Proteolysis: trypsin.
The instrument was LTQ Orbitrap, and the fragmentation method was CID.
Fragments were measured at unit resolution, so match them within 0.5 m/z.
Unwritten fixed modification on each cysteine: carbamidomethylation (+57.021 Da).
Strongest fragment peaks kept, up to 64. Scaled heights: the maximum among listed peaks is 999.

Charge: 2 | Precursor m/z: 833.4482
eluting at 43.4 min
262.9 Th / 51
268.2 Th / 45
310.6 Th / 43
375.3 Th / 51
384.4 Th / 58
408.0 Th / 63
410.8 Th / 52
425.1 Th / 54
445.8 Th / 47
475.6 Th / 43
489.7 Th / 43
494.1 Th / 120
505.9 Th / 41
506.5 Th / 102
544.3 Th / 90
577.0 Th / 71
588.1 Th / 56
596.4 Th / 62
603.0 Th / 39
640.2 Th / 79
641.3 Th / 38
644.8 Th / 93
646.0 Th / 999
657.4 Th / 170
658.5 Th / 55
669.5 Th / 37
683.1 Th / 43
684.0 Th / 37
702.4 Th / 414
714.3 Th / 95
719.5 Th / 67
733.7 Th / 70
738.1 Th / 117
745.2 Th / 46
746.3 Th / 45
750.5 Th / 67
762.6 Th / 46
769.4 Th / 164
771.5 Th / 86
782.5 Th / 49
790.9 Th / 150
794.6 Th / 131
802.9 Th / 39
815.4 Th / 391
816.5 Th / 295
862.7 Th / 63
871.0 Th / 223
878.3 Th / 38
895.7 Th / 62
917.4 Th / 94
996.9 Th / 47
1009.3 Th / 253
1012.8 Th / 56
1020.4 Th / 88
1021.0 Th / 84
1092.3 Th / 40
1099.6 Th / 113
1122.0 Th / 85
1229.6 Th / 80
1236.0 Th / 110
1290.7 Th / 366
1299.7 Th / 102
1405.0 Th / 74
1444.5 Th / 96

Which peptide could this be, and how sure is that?
VYIPALGGIYTVEDR
Probability: 99%
Could also be: none

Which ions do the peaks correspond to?
544.3 → b5
646.0 → y12(2+)
657.4 → b6
658.5 → b6 iso1
702.4 → y13(2+)
714.3 → b7
771.5 → b8
782.5 → y6
878.3 → y7-NH3
1009.3 → y9
1229.6 → b12-H2O
1290.7 → y12

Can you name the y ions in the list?
y6, y9, y12 and y13.